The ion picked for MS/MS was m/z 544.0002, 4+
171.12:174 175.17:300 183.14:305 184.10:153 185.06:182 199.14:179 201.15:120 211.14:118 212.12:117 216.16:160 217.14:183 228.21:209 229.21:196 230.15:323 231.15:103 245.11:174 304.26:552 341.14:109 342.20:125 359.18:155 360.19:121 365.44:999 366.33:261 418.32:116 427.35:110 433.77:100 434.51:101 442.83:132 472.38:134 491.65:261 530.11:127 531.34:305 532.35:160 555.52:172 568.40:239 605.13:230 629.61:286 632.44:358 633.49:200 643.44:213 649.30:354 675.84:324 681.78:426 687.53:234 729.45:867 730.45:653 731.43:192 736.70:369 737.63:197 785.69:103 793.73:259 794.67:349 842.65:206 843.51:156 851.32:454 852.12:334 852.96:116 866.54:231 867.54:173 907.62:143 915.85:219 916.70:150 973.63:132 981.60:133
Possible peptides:
#1 INN(deam)EDN(deam)SQFKDHPTLNER - outside chance
#2 INN(deam)EDNSQ(deam)FKDHPTLNER - outside chance
#3 INNEDN(deam)SQ(deam)FKDHPTLNER - outside chance
#4 IN(deam)NEDN(deam)SQFKDHPTLNER - outside chance
Too few site-determining ions to place the modification firmly.
Neutral mass: 2171.972 Da
Fragment annotation (best match): y1 at 175.17; b2-NH3 at 211.14; b2 at 228.21; y2 at 304.26; y6(2+) at 365.44; y3 at 418.32; y7(2+) at 433.77; b4 at 472.38; y12(3+) or y8(2+) at 491.65; y4 at 531.34; y9(2+) at 555.52; y5 at 632.44; y6 at 729.45; y12(2+) at 736.70; y14(2+) at 851.32; y7 at 866.54; y16(2+) at 973.63; y8 at 981.60

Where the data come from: Organism(s): Homo sapiens. Sample conditions: strain: HEK293T; material: cells; treatment: tandem affinity purification with SFB-TLK1 bait; extract: streptavidin and S-protein affinity purified complexes. Proteolysis: trypsin. Acquired on Orbitrap Fusion Lumos. Fragment masses are of low resolution, good to about 0.5 m/z.